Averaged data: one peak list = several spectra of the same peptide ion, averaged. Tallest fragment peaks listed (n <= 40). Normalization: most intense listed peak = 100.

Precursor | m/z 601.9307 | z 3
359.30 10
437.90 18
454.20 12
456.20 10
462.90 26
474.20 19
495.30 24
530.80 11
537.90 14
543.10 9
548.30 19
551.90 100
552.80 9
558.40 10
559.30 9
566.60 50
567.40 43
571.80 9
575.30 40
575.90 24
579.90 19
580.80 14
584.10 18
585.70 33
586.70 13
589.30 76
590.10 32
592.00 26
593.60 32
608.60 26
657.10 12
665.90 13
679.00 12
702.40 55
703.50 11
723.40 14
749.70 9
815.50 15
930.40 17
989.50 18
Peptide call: HLEAM(+15.99)M(+15.99)EDLLDDPDK
Match confidence: probable, 90%
Chemical formula: C74H118N18O30S2
Calculated monoisotopic mass: 1802.7703 Da
Cleavages seen: 6 of 14
Protein: Uncharacterized ABC transporter ATP-binding protein C825.01 (SPCC825.01, Q9USH9)
Protein positions: 362-376
Organism: Schizosaccharomyces pombe
Peaks accounted for: 359.30 [y3]; 474.20 [y4]; 589.30 [y5]; 702.40 [y6]; 815.50 [y7]; 930.40 [y8]; 437.90 [b7 2+]; 989.50 [b8]; 495.30 [b8 2+]; 551.90 [b9 2+]; 608.60 [b10 2+]; 665.90 [b11 2+]; 723.40 [b12 2+]; 456.20 [y4-H2O]; 703.50 [y6 iso1]

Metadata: Species sampled: Schizosaccharomyces pombe. Spectra were acquired by CID fragmentation. Fragment tolerance: 0.5 m/z.